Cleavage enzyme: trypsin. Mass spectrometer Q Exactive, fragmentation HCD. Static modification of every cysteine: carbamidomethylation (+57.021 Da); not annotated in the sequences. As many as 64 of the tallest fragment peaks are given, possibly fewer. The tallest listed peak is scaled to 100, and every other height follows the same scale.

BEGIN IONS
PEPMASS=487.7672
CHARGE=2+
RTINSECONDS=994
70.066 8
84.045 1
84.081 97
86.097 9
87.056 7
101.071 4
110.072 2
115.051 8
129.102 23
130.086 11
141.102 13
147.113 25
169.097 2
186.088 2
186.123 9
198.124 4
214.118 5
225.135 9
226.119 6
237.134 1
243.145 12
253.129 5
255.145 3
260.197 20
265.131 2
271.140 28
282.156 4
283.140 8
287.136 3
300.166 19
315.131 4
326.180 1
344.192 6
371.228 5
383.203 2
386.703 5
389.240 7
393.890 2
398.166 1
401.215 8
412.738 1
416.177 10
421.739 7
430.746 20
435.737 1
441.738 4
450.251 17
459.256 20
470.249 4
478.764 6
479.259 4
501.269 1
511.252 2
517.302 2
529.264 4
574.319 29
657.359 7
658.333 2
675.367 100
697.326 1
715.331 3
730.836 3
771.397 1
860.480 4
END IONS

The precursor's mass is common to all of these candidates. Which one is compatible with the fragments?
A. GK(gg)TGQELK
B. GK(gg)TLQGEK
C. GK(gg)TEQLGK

A, GK(gg)TGQELK. Counting the matched b and y ions gives 10 for A, 6 for B and 7 for C.

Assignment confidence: 0.99
Labelled peaks:
mz,ion
147.11,y1
260.20,y2
389.24,y3
517.30,y4
574.32,y5
675.37,y6
459.26,y7^2
300.17,b2
401.22,b3
715.33,b6
129.10,y1-H2O
130.09,y1-NH3
371.23,y3-H2O
657.36,y6-H2O
450.25,y7-H2O^2
282.16,b2-H2O
283.14,b2-NH3
383.20,b3-H2O
697.33,b6-H2O
478.76,precursor-H2O^2
186.09,internal-GQ
287.14,internal-TGQ
315.13,internal-GQE
326.18,internal-K(gg)T-H2O
344.19,internal-K(gg)T
416.18,internal-TGQE
84.05,imm(E-H2O)
84.08,imm(K-NH3)
86.10,imm(L/I)
101.07,imm(Q)